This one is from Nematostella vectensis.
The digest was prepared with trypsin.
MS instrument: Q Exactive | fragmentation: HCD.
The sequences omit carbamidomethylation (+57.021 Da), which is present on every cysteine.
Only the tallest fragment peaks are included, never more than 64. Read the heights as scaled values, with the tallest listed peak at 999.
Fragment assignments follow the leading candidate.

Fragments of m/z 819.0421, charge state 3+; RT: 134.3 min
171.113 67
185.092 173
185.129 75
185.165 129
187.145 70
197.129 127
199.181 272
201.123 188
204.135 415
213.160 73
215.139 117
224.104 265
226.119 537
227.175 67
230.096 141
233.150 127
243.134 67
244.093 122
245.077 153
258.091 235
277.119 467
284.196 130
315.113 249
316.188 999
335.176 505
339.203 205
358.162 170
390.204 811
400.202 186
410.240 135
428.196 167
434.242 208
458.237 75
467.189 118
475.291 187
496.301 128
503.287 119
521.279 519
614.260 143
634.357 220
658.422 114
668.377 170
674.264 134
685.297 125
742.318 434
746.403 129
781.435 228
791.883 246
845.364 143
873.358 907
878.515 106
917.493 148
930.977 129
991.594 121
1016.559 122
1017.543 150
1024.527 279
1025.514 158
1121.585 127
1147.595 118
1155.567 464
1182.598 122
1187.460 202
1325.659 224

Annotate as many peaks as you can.
b8 873.358 | y5 521.279 | y3 335.176 | y10 1155.567 | b7 742.318 | y2 204.135 | y9 1024.527 | internal-PCG 315.113 | y14²⁺ 791.883 | y7 781.435 | y12 1325.659 | y6 634.357 | y4 434.242 | b11 1187.460 | internal-PCGI 428.196 | a8 845.364 | b5 614.260 | internal-PCGIMD 674.264 | b6 685.297 | b4 467.189

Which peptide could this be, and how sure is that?
AEHEFAGMPCGIMDQFISVMGK - confident

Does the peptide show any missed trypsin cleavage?
Count: 0.